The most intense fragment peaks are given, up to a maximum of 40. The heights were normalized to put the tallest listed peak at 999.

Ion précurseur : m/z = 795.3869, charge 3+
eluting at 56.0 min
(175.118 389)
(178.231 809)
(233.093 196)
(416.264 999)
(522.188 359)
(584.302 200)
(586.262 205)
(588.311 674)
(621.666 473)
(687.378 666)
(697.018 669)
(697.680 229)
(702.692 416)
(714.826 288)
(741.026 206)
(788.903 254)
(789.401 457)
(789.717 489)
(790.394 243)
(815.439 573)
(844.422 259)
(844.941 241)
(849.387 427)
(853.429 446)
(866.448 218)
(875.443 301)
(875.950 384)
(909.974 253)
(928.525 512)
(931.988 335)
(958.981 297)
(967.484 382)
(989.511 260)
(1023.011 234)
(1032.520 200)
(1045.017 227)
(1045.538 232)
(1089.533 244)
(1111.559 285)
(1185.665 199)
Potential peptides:
1) YDQDIEVANIGTVLQVGDGIAR with a calcium ion in place of two protons (+37.947 Da) (unlocalised) (40%)
Fragment ions: y(1) = 175.12, y(4) = 416.26, y(6) = 588.31, y(7) = 687.38, y(8) = 815.44, y(9) = 928.53, y(12) = 1185.67, y(17)(2+) = 875.44, y(18)(2+) = 931.99, y(19)(2+) = 989.51, y(20)(3+) = 702.69, b(4) = 522.19, y(17)-H2O(2+) = 866.45, y(20)-NH3(2+) = 1045.02, precursor-NH3(3+) = 789.72, y(17)(2+) isotope = 875.95

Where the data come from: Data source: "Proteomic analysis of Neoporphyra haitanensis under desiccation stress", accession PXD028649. The sample comes from Pyropia haitanensis. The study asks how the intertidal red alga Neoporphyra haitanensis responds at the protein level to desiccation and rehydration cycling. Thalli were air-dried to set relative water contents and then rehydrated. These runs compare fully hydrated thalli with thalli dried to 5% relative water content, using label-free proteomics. Conditions of this sample: material: thalli; treatment: hydrated (control). The peptides result from digestion with trypsin. Fragment spectra were generated by HCD and measured on Orbitrap Fusion Lumos.